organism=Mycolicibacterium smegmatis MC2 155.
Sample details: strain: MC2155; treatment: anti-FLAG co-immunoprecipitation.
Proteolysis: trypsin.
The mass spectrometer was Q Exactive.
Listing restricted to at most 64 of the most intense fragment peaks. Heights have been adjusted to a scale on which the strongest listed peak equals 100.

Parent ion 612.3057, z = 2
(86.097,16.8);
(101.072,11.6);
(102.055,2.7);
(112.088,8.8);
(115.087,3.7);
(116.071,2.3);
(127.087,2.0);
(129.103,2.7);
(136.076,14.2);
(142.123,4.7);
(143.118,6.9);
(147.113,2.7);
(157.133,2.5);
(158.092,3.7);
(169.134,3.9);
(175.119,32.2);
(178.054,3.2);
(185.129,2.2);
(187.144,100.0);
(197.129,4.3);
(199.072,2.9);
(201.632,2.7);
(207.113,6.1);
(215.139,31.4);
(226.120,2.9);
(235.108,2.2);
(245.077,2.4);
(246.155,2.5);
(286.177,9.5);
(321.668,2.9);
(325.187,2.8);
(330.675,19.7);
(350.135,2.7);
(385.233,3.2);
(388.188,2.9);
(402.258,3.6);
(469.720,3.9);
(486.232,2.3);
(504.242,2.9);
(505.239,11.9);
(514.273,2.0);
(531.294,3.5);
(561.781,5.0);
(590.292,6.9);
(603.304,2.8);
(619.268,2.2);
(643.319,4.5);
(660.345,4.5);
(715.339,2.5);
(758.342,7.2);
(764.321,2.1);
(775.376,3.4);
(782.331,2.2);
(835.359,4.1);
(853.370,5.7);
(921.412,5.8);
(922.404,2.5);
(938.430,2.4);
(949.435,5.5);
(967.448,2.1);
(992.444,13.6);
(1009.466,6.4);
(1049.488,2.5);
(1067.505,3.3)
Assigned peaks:
175.119	y_1 +R
402.258	y_3 +AR
531.294	y_4 +E
660.345	y_5 +E
330.675	y_5(2+)
775.376	y_6 +D
388.188	y_6(2+)
938.430	y_7 +Y
469.720	y_7(2+)
1009.466	y_8 +A
505.239	y_8(2+)
561.781	y_9(2+) +I
215.139	b_2 +TI
286.177	b_3 +A
1049.488	b_9
158.092	y_1-NH3
385.233	y_3-NH3
514.273	y_4-NH3
643.319	y_5-NH3
321.668	y_5-H2O(2+)
758.342	y_6-NH3
921.412	y_7-NH3
992.444	y_8-NH3
197.129	b_2-H2O
187.144	a_2
603.304	precursor-H2O(2+)
157.133	int IA-CO
185.129	int IA
207.113	int AY-CO
235.108	int AY
245.077	int DE
350.135	int AYD
486.232	int EEAR
86.097	imm. L/I
102.055	imm. E
112.088	imm. R-NH3
136.076	imm. Y
Top candidate: TIAYDEEARR (prob. 99%)
PTMs: none
Theoretical neutral mass: 1222.5942 Da
Share of listed intensity explained: 78%
Protein: Chaperonin GroEL 2 (groEL2, A0QQU5)
Stretches of unproven order: A8-R9